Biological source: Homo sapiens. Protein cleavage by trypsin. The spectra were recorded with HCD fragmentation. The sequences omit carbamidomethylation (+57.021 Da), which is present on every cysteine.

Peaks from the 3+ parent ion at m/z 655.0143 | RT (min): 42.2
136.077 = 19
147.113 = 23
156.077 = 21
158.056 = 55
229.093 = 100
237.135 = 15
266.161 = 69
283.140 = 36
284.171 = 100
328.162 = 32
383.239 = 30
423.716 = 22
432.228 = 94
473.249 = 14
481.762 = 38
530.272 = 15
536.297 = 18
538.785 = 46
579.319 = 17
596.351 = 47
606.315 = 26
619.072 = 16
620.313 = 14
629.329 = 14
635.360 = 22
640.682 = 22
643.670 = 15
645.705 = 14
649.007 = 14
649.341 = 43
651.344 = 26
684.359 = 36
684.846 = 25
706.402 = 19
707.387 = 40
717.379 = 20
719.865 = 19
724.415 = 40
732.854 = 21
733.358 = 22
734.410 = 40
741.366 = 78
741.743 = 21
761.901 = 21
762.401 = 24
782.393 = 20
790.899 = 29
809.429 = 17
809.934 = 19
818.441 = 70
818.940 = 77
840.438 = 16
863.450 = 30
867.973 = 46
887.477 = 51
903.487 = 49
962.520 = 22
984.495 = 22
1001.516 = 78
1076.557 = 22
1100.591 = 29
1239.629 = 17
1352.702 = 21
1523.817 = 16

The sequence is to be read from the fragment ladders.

The precursor appears at m/z 655.0143 with charge 3+; its neutral mass is 1962.021 Da.

y ions, from the C-terminus, starting at water plus a proton (19.018):
y1 147.113: +128.095 = K
y2 284.171: +137.058 = H
y3 383.239: +99.068 = V
y5 596.351: +213.112 = possibly G + R, or N + V
y6 724.415: +128.064 = Q
y7 887.477: +163.062 = Y
y8 1001.516: +114.039 = N
y9 1100.591: +99.075 = V
How far from the last y ion to MH+? 862.44 = a gap that this step does not resolve

b series (read from the N-terminus; start 1.007, a proton):
b1 158.056: +157.049 = N with the terminal +43.01
b2 229.093: +71.037 = A
b3 328.162: +99.069 = V
b ion 734.410: +406.248 = a gap that this step does not resolve
b ion 863.450: +129.040 = E
b ion 962.520: +99.070 = V
b ion 1076.557: +114.037 = N
b ion 1239.629: +163.072 = Y

Together the steps give (carb)-NAV{406.248}EVNYQ{213.112}VHK, with each open stretch written as its mass.

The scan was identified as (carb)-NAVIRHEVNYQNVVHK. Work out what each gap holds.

Gap 406.248 -> IRH (406.244)
Gap 213.112 -> NV (213.111)
Its calculated mass is 1962.018 Da, and the precursor gives 1962.021.

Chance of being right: 99%
Explained peaks: {"229.093": "b2", "284.171": "y2", "432.228": "b7++", "741.366": "b12++", "1001.516": "y8", "818.940": "y13++ isotope", "818.441": "y13++", "266.161": "y2-H2O", "158.056": "b1", "887.477": "y7", "903.487": "y15++", "596.351": "y5", "538.785": "b9++", "867.973": "y14++", "649.341": "p-NH3+++", "724.415": "y6", "734.410": "b6", "707.387": "y6-NH3", "481.762": "b8++", "328.162": "b3", "383.239": "y3", "863.450": "b7", "790.899": "b13++", "1100.591": "y9", "606.315": "y10-H2O++", "762.401": "y12++ isotope", "147.113": "y1", "984.495": "y8-NH3", "1076.557": "b9", "962.520": "b8", "423.716": "b7-NH3++", "733.358": "b12-NH3++ isotope", "761.901": "y12++", "732.854": "b12-NH3++", "782.393": "b13-NH3++", "717.379": "b6-NH3", "136.077": "imm. Y", "809.934": "y13-NH3++", "536.297": "int IRHE", "809.429": "y13-H2O++", "579.319": "y5-NH3", "1239.629": "b10", "840.438": "b14++", "530.272": "b9-NH3++", "237.135": "int VH", "620.313": "b10++", "649.007": "p-H2O+++", "473.249": "b8-NH3++"}